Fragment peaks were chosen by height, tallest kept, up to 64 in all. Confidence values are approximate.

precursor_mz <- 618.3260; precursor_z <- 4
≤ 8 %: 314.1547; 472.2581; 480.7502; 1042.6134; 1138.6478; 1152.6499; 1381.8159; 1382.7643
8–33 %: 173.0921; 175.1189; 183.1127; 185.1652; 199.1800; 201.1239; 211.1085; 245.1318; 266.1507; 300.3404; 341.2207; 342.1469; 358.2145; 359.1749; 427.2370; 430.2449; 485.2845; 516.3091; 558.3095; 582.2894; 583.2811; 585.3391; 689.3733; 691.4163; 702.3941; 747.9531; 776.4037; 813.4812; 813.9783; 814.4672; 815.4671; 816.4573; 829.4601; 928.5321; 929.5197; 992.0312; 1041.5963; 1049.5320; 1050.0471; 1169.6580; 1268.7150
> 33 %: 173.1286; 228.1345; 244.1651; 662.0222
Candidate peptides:
* SITADPLDYRLSWHLWEVLR (very likely, 90%)
Matched intensity: 31%; Cleavages seen: 8 of 19; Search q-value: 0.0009; Organism: Mus musculus; Measured neutral mass: 2469.275 Da; Residues whose order the peaks leave open: S1-I2, T3-A4, P6-D8, Y9-H14, E17-L19
Assignments:
a(2) 173.13
y(1) 175.12
b(2)-H2O 183.11
b(2) 201.12
y(4) 516.31
y(5) 702.39
y(6) 815.47
y(12)++ 829.46
y(15)++ 992.03
y(16)++ 1049.53

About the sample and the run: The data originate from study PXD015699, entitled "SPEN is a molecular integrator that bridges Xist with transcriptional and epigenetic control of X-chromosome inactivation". The sample analysed here came from Mus musculus. Sample conditions: material: nuclear extract; extract: GFP-trap immunoprecipitate. The protease here was trypsin. MS/MS on Q Exactive HF-X, fragmentation by HCD.